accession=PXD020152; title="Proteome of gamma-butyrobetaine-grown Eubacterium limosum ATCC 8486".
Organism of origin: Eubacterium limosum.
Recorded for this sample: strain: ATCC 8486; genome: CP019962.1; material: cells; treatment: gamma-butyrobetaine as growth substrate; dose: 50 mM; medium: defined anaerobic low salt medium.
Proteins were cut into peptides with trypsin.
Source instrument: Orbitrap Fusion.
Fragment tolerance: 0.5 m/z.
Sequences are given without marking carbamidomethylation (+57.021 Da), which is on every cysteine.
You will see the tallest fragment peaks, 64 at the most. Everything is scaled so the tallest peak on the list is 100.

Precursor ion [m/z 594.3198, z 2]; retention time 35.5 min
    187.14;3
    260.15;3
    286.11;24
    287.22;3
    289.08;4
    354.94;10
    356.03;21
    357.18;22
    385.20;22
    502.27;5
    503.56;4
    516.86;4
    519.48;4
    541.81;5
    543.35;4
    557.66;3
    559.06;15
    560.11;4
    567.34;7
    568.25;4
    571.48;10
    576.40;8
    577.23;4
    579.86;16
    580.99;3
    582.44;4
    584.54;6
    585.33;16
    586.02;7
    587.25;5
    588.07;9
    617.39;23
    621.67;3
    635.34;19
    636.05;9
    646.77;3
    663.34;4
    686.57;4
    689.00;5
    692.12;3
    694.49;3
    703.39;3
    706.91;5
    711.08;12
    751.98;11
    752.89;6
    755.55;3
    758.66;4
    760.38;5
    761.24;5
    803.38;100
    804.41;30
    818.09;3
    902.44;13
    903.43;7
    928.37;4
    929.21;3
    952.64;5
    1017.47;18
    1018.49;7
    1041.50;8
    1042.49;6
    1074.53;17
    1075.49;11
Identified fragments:
- 260.15: y2 +LK
- 502.27: y4 +EI
- 617.39: y5 +D
- 803.38: y6 +W
- 902.44: y7 +V
- 1017.47: y8 +D
- 1074.53: y9 +G
- 286.11: b3 +IGD
- 385.20: b4 +V
- 928.37: b8
- 1041.50: b9 +L
- 357.18: a4
- 585.33: prec-H2O 2+
- 804.41: y6 isotope
- 903.43: y7 isotope
- 1018.49: y8 isotope
- 1042.49: b9 isotope
- 1075.49: y9 isotope
Leading candidate: IGDVWDEILK
Confidence: very strong
Modifications: none | Formula: C55H86N12O17 | Error: +1.4 ppm | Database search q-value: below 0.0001 | Precursor neutral mass: 1186.625 Da | Stretches of unproven order: E7-I8